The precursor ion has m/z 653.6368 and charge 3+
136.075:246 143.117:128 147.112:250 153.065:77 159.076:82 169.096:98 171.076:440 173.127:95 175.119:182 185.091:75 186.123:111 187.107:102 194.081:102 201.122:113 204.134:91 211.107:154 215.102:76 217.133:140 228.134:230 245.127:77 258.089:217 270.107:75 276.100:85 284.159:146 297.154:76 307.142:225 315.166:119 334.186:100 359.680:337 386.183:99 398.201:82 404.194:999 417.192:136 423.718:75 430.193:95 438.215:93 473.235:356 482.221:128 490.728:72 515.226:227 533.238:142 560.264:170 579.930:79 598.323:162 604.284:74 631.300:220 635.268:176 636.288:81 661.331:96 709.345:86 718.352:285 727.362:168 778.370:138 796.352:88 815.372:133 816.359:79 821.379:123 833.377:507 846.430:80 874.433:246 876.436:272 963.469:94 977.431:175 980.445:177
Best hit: no confident match

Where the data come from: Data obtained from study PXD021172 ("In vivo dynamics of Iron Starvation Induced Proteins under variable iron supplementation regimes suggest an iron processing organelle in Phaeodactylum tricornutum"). Organism of origin: Phaeodactylum tricornutum. The sample: material: cells. Proteins were subjected to digestion with trypsin. The peptides were measured on Q Exactive Plus.